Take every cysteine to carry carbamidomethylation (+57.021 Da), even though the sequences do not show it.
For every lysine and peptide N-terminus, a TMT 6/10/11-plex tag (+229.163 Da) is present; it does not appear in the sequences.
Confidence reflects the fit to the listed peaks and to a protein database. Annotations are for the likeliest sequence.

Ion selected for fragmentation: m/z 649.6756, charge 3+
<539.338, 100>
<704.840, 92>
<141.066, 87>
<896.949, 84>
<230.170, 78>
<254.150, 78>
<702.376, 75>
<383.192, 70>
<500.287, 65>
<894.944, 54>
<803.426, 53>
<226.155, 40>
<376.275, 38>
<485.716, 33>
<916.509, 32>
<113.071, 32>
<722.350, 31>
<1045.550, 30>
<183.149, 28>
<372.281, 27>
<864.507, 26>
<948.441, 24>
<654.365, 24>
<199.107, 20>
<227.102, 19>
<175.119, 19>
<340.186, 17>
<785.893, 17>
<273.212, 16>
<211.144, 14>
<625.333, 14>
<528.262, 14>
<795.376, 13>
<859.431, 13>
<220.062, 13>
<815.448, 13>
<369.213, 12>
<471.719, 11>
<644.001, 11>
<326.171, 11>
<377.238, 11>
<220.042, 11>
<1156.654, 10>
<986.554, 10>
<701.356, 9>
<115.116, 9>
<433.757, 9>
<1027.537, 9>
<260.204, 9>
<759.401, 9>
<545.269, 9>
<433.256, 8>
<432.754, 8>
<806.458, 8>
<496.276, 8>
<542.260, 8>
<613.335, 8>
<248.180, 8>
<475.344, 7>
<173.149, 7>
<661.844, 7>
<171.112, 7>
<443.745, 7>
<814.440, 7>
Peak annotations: no assignments
Putative peptide: not identified
Precursor neutral mass: 1946.005 Da

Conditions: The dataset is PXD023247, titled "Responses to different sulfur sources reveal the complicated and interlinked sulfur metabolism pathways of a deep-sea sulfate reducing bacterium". The analysed material came from Oceanidesulfovibrio marinus. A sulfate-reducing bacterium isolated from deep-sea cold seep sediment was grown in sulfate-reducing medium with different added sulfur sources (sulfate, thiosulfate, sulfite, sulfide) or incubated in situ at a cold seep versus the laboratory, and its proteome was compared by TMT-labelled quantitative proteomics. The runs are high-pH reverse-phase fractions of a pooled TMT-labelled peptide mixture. Sample conditions: run type: fraction series; strain: CS1; material: cells. The peptides result from digestion with trypsin. Fragmentation: HCD; instrument: Q Exactive Plus.